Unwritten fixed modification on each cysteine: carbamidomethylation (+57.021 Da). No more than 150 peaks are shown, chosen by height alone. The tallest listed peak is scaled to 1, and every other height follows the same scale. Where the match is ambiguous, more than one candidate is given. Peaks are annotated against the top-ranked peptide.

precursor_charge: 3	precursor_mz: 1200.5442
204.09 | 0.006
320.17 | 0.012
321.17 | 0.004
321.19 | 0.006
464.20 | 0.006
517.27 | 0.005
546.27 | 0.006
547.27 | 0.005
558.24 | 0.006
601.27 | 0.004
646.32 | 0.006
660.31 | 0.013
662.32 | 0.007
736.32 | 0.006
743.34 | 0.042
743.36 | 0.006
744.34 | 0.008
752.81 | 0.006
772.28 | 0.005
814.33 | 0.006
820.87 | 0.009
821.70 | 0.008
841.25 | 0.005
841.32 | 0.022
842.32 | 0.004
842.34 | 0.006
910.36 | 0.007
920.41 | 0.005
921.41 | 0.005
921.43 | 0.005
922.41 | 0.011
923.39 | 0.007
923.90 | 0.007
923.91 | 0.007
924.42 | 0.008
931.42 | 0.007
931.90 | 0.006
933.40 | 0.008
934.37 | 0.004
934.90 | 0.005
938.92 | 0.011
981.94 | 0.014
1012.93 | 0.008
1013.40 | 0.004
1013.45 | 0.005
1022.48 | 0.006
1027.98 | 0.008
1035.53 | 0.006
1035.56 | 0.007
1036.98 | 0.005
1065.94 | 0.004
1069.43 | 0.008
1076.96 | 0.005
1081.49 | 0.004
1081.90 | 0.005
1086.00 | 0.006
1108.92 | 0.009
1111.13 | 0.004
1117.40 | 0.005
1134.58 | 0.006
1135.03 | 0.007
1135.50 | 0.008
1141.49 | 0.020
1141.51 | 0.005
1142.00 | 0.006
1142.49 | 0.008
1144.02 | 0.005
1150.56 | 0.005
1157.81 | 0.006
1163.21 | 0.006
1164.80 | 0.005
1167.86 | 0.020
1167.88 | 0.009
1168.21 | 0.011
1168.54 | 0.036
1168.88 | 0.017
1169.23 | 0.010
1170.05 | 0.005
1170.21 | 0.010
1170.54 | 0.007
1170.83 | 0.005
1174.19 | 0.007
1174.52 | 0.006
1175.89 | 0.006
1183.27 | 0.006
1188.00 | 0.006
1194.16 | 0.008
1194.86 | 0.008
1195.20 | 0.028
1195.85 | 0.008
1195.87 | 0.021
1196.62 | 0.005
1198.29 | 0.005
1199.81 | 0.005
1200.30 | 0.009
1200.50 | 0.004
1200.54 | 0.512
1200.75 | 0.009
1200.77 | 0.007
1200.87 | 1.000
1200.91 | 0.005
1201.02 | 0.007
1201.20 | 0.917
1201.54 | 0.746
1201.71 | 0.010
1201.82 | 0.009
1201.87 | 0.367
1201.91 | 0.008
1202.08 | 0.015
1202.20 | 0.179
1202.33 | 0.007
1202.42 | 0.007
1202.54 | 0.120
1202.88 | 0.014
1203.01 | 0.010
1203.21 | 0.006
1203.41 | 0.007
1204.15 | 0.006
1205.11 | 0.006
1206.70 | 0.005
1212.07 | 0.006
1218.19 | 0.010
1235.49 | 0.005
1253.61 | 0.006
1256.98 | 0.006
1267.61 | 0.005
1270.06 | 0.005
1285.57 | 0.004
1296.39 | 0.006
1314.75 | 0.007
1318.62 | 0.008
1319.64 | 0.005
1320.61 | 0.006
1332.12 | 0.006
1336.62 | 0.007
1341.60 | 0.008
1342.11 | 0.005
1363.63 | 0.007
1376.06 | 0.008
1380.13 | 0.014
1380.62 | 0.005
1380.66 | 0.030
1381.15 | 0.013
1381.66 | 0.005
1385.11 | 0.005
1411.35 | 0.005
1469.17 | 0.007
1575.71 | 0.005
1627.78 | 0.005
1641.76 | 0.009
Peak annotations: 736.32 [y7+], 920.41 [y9+], 1318.62 [y13+], 1575.71 [y16+], 981.94 [y19++], 1380.13 [y27++], 320.17 [b2+], 546.27 [b4+], 660.31 [b5+], 841.32 [b6+], 931.42 [b16++], 1012.93 [b17++], 1076.96 [b19++], 1141.49 [b20++], 1022.48 [y20-H2O++], 743.34 [b6-H3PO4+], 922.41 [b16-H2O++], 1027.98 [b19-H3PO4++], 1167.88 [parent-H3PO4+++], 1194.86 [parent-NH3+++], 1200.54 [parent+++], 321.17 [b2+ iso1], 744.34 [b6-H3PO4+ iso1], 921.41 [y9+ iso1], 1168.21 [parent-H3PO4+++ iso1], 1168.54 [parent-H3PO4+++ iso2], 1168.88 [parent-H3PO4+++ iso3], 1195.20 [parent-NH3+++ iso1], 1200.87 [parent+++ iso1], 1201.20 [parent+++ iso2], 1201.54 [parent+++ iso3]
Matches:
- YRPENT[Phospho]PEPVSTSVSHYGAEPTTVSPCPSSSAK 0.90
Mods: phosphorylation on T6 | Formula: C150H232N41O58PS | Monoisotopic mass: 3598.5923 Da | Share of listed intensity explained: 70% | Cleavages seen: 11 of 32 | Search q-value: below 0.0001 | From protein: Tyrosine-protein kinase Yes (YES1, P07947) | Protein positions: 16-48 | Species: Homo sapiens | Observed mass: 3598.611 Da | Order not fixed by the main ion series: Y1-R2, P3-E4, P7-V14, S15-H16, G18-A19, P21-V24, S25-P26, C27-K33

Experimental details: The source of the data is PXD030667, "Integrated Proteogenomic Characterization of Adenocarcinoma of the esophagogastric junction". The sample was obtained from Homo sapiens. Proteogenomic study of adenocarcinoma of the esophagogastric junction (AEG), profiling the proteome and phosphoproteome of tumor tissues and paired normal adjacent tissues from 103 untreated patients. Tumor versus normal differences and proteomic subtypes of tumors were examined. Proteins were proteolysed with trypsin. The instrument in this experiment was autoflex.